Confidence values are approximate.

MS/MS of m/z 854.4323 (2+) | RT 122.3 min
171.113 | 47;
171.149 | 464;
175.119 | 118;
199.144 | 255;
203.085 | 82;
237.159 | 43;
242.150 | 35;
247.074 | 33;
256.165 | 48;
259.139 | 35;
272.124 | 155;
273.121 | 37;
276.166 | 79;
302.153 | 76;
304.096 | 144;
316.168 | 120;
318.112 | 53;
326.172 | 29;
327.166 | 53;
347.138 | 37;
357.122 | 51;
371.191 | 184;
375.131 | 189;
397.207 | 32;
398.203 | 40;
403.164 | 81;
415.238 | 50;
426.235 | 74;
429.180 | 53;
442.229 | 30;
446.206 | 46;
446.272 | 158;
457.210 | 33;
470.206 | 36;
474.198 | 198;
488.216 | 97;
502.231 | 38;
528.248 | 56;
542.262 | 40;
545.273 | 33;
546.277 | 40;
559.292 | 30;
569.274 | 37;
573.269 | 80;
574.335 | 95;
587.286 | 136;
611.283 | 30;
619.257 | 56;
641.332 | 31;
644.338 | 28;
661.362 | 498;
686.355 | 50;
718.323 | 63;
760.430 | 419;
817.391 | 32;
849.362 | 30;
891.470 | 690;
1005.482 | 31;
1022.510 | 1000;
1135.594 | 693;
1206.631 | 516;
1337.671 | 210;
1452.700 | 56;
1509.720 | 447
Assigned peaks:
  175.12 y1
  276.17 y2
  446.27 y4
  574.34 y5
  661.36 y6
  760.43 y7
  891.47 y8
  1022.51 y9
  1135.59 y10
  1206.63 y11
  1337.67 y12
  1452.70 y13
  1509.72 y14
  199.14 b2
  256.17 b3
  371.19 b4
  502.23 b5
  573.27 b6
  686.36 b7
  817.39 b8
  259.14 y2-NH3
  644.34 y6-NH3
  1005.48 y9-NH3
  559.29 y10-H2O^2+
  171.15 a2
  545.27 a6
  171.11 int. GL
  203.09 int. MA
  247.07 int. DM
  272.12 int. VGD
  273.12 int. SQG
  304.10 int. GDM
  316.17 int. MAL
  318.11 int. DMA
  375.13 int. GDMA
  403.16 int. VGDM
  446.21 int. MVSQ
Putative peptide: VVGDMALMMVSQGLTR, secure, 99%
Modifications: none | Molecular formula: C71H126N20O22S3 | Explained intensity: 83% | Bonds covered: 13 of 15 | Protein: Pyruvate carboxylase (pyc, Q5LU87) | Protein positions: 879-894 | Protein's organism: Ruegeria pomeroyi | Precursor neutral mass: 1706.850 Da | Residues the ladder does not order: G13-L14

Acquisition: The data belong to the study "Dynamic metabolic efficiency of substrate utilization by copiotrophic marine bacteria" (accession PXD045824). Species in the dataset: Alteromonas macleodii and Ruegeria pomeroyi DSS-3. Recorded for this sample: strain: DSS-3; material: cells; medium: acetate. Proteins were cut into peptides with trypsin. The peptides were measured on Orbitrap Fusion.